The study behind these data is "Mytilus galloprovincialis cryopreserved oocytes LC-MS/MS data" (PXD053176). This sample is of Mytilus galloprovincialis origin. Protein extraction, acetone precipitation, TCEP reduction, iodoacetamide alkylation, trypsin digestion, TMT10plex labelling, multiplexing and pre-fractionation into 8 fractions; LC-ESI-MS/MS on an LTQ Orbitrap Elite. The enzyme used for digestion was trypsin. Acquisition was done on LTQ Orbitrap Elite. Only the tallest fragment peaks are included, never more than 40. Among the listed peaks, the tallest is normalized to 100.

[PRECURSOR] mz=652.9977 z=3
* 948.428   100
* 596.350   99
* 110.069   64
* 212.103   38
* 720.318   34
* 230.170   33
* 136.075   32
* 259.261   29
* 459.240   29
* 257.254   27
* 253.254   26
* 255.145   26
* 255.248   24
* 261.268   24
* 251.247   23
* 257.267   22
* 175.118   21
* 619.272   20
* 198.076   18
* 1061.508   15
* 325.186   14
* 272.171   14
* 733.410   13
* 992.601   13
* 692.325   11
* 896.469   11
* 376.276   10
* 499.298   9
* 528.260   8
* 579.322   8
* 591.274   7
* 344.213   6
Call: [TMT6plex]-NDC[Carbamidomethyl]TLDLYHPNIPR
Probability: 99%
Formula: C82[13C]4H134N23[15N]O26S | Calculated monoisotopic mass: 1955.9726 Da | Mass error: -0.7 ppm | Cleavages seen: 11 of 13 | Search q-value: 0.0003 | Protein match: Uncharacterized protein (MGAL_10B034512, A0A8B6EKH8) | Protein positions: 94-107 | Taxon: Mytilus galloprovincialis | Order taken from the database: L5-D6, N11-I12
What each peak is: 175.118 -> y1, 272.171 -> y2, 499.298 -> y4, 596.350 -> y5, 733.410 -> y6, 896.469 -> y7, 344.213 -> b1, 459.240 -> b2, 619.272 -> b3, 720.318 -> b4, 948.428 -> b6, 1061.508 -> b7, 255.145 -> y2-NH3, 579.322 -> y5-NH3, 591.274 -> a3, 692.325 -> a4, 212.103 -> int PN, 325.186 -> int PNI, 110.069 -> imm H, 136.075 -> imm Y, 230.170 -> intact tag